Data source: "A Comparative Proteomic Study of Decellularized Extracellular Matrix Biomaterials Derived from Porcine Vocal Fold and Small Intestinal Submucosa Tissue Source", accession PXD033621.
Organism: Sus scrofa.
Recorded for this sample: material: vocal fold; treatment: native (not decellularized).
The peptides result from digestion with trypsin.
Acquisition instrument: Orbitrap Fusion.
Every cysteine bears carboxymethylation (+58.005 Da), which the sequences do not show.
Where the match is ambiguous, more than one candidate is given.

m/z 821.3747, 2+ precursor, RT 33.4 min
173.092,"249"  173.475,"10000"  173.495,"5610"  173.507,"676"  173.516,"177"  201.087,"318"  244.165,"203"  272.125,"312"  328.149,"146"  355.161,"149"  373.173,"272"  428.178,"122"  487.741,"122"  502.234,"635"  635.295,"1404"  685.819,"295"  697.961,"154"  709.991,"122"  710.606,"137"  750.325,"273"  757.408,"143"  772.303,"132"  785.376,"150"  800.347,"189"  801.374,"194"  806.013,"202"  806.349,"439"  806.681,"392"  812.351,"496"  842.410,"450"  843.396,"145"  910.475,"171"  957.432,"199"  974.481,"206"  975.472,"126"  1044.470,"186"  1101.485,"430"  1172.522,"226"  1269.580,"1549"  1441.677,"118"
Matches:
  AEATPAGSDGPSVPCPK, 99%
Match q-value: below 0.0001
Explained peaks: 244.165 y2, 502.234 y4, 842.410 y8, 957.432 y9, 1044.470 y10, 1101.485 y11, 1172.522 y12, 1269.580 y13, 635.295 y13^2+, 685.819 y14^2+, 1441.677 y15, 201.087 b2, 272.125 b3, 373.173 b4, 800.347 b9, 355.161 b4-H2O, 173.092 a2, 428.178 internal PAGSD